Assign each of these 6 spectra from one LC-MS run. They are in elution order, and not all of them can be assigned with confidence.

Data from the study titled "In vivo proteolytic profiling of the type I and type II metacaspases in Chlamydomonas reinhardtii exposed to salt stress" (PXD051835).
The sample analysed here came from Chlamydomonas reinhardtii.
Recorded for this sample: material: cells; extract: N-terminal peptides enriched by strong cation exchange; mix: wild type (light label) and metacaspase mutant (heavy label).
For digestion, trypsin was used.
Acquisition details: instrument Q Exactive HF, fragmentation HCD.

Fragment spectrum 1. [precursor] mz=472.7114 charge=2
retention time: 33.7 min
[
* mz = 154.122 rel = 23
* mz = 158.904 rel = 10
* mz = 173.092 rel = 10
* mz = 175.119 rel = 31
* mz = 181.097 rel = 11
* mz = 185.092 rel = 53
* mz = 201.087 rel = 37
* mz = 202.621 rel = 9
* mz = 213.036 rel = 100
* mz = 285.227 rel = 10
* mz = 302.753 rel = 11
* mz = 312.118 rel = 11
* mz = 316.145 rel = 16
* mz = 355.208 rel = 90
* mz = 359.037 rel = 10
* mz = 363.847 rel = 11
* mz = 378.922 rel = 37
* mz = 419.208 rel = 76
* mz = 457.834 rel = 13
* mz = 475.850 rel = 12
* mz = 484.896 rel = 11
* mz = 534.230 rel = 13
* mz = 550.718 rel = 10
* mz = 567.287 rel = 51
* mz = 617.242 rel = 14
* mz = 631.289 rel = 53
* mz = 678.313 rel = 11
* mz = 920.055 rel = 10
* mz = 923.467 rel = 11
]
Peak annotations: 175.119 -> y1 | 419.208 -> y3 | 534.230 -> y4 | 631.289 -> y5 | 316.145 -> y5²⁺ | 185.092 -> b2 | 355.208 -> y3-CH4SO | 567.287 -> y5-CH4SO
Candidate: [+42.0106]-AAEPDPM[+15.9949]R
Estimated confidence: probable, 85%
Also possible: other [outside chance, 15%]
PTMs: acetylation on the N-terminus and oxidation on M7
Share of listed intensity explained: 50%
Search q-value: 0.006

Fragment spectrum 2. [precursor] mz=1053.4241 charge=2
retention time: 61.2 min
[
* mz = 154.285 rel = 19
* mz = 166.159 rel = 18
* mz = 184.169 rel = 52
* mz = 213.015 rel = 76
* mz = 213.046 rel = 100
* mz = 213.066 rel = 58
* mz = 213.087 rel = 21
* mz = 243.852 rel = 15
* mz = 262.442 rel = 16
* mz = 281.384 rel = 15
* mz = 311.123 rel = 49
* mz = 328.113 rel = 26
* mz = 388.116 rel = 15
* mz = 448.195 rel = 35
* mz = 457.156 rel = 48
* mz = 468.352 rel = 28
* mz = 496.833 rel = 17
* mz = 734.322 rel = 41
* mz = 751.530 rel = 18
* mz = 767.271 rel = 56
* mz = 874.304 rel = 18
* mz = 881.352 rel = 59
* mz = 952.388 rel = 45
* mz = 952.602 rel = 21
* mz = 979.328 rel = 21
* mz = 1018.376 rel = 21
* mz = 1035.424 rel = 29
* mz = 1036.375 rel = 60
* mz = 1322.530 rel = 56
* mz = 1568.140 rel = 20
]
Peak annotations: 311.123 -> y2 | 767.271 -> y6 | 1036.375 -> y9 | 1018.376 -> y9-H2O | 448.195 -> b4-NH3 | 734.322 -> b7-NH3 | 881.352 -> b8-NH3 | 952.388 -> b9-NH3 | 1322.530 -> b13-NH3 | 328.113 -> internal-DPD | 457.156 -> internal-PDDE
Candidate: QAHQNTAM[+15.9949]ATGPDPDDEYE
Estimated confidence: uncertain, 60%
Also possible: other [uncertain, 40%]

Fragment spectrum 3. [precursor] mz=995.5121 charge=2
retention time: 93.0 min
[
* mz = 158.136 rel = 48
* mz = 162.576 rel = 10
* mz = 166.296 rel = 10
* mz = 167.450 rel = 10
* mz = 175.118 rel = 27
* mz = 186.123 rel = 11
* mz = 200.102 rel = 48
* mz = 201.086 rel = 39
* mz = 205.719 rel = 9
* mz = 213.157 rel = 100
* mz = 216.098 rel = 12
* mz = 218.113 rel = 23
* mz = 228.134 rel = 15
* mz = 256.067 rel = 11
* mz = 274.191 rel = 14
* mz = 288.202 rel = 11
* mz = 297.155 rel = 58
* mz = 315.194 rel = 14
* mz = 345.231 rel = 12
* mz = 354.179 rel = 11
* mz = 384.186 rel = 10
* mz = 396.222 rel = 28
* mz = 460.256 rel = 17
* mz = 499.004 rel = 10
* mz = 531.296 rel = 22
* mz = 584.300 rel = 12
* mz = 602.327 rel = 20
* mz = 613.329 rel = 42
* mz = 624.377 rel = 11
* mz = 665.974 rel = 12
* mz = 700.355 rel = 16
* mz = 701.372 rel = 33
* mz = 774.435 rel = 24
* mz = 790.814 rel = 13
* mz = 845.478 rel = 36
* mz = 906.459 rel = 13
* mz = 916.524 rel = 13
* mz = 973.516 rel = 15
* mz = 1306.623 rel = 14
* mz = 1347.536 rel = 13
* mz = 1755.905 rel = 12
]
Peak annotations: none
Candidate: no reliable match

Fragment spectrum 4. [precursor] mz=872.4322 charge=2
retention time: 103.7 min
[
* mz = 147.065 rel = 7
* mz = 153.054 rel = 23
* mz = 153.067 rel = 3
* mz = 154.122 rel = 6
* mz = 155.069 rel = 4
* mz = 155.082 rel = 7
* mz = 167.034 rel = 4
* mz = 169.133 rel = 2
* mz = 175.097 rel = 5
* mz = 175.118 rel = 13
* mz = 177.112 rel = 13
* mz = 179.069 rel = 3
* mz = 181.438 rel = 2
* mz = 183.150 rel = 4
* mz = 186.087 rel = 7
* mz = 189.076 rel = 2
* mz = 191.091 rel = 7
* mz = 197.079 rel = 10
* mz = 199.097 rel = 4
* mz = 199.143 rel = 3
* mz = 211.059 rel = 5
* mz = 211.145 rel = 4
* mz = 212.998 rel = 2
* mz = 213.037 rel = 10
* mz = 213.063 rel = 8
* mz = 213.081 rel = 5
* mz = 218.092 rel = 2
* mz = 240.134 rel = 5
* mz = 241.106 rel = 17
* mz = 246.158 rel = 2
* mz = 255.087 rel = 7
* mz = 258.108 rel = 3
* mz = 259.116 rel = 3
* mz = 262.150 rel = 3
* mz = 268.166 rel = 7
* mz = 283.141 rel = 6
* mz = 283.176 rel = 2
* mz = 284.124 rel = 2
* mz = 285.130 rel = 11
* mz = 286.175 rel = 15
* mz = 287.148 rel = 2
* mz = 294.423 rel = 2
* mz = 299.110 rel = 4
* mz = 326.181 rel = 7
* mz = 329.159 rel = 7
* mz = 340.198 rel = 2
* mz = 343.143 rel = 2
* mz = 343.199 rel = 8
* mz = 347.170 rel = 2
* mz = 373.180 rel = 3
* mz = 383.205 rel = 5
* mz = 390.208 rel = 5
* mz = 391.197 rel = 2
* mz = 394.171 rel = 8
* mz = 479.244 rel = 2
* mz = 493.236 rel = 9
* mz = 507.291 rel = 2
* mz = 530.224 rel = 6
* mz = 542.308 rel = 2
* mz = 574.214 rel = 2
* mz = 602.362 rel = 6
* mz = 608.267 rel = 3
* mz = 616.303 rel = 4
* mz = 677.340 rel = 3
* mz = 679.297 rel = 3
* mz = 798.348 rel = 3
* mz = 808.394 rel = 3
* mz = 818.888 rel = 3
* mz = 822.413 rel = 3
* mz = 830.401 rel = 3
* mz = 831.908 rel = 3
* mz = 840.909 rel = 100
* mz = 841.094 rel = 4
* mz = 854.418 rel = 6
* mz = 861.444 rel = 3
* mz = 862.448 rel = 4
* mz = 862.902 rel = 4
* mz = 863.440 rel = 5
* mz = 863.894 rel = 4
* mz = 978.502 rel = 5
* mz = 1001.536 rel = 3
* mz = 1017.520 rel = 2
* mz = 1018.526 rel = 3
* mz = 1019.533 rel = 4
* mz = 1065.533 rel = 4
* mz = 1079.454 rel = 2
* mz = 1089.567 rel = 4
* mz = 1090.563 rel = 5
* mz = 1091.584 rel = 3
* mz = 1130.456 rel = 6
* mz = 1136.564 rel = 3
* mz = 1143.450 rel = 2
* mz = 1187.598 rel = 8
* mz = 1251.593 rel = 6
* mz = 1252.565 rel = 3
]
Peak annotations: 175.118 -> y1 | 262.150 -> y2 | 390.208 -> y3 | 822.413 -> y7 | 978.502 -> y9 | 1065.533 -> y10 | 1136.564 -> y11 | 1251.593 -> y12 | 394.171 -> b4 | 493.236 -> b5 | 608.267 -> b6 | 679.297 -> b7 | 373.180 -> y3-NH3 | 1001.536 -> y10-CH4SO | 1187.598 -> y12-CH4SO | 808.394 -> y16-NH3²⁺
Candidate: [-17.0265]-QPGQVDASGVTM[+15.9949]AIQSR
Estimated confidence: probable, 90%
PTMs: cyclisation to pyroglutamate on the N-terminus and oxidation on M12
Share of listed intensity explained: 15%
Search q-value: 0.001

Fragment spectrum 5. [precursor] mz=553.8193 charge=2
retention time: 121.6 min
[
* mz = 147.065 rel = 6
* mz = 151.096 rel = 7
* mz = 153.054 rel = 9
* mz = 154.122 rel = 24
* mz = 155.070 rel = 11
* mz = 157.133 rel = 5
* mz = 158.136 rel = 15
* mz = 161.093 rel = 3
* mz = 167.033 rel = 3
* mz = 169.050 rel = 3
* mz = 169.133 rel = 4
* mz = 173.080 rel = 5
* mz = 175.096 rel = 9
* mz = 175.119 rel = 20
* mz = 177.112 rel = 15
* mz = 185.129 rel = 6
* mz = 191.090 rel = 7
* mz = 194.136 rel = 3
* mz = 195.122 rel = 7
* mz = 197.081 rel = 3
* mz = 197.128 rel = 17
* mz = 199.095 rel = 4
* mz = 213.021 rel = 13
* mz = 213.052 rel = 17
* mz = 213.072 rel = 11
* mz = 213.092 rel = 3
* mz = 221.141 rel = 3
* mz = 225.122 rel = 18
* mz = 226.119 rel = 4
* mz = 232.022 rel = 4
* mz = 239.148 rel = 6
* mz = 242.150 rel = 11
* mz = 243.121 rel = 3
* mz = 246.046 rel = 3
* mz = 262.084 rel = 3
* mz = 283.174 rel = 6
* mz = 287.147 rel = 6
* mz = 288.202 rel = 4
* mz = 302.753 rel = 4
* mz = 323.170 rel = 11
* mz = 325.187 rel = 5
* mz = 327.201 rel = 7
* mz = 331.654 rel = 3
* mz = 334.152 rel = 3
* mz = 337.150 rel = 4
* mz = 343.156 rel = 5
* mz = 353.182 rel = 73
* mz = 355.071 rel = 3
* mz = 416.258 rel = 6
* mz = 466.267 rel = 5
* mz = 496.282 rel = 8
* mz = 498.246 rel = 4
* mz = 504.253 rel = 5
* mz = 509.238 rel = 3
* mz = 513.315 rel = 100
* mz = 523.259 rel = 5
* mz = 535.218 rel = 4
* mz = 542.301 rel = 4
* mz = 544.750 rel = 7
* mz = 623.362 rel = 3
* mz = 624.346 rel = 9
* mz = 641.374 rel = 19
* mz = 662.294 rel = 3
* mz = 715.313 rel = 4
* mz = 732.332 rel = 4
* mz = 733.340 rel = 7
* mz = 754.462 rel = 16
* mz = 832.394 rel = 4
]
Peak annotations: 175.119 -> y1 | 288.202 -> y2 | 416.258 -> y4 | 513.315 -> y5 | 641.374 -> y6 | 754.462 -> y7 | 225.122 -> b2 | 353.182 -> b3 | 466.267 -> b4 | 496.282 -> y5-NH3 | 624.346 -> y6-NH3 | 197.128 -> a2 | 325.187 -> a3 | 157.133 -> internal-AL-CO | 185.129 -> internal-AL | 226.119 -> internal-QP | 242.150 -> internal-LQ
Candidate: [-17.0265]-QLQLQPGALR
Estimated confidence: secure, 98%
PTMs: cyclisation to pyroglutamate on the N-terminus
Share of listed intensity explained: 51%
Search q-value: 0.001

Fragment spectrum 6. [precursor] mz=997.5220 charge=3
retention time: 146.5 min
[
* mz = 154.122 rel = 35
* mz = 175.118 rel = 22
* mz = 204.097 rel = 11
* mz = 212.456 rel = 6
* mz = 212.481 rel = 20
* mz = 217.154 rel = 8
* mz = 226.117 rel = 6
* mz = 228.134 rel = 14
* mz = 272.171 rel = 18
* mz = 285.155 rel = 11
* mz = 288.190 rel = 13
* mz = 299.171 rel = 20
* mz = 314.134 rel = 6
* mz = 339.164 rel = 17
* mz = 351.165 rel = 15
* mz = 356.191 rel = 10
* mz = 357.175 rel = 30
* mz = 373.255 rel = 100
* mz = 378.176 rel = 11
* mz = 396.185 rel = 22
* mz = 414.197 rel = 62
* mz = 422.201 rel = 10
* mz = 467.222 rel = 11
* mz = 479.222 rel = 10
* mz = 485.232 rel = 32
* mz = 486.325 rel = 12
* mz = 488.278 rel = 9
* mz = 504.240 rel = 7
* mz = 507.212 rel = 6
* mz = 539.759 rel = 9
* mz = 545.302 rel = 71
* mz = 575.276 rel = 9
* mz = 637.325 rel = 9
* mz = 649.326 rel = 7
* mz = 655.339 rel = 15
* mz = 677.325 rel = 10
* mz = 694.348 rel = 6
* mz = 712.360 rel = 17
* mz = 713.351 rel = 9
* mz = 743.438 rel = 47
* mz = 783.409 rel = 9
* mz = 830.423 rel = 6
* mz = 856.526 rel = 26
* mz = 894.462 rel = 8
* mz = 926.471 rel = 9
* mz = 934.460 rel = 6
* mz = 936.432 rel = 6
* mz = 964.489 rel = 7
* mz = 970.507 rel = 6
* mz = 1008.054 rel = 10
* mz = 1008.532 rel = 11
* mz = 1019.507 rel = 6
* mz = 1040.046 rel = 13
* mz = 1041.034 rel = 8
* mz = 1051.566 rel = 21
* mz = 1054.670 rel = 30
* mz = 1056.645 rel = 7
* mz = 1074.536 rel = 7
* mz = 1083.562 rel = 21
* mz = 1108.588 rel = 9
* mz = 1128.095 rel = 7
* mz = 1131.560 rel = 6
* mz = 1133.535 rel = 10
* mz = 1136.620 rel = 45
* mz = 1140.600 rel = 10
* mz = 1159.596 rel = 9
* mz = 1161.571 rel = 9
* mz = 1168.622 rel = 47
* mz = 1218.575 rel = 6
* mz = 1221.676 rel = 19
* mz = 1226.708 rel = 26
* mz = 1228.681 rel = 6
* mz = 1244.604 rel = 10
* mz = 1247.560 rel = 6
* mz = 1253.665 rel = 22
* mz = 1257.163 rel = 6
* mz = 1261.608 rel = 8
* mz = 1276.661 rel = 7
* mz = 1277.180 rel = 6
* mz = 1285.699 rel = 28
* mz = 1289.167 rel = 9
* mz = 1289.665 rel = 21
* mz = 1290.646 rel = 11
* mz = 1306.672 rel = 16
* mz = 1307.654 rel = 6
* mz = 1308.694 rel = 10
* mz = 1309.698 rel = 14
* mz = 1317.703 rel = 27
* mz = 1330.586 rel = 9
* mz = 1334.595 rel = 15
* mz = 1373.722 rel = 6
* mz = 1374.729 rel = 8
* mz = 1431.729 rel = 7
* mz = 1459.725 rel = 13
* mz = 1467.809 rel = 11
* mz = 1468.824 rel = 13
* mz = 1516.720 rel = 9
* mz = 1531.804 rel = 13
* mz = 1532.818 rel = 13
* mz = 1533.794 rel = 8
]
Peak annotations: none
Candidate: unidentified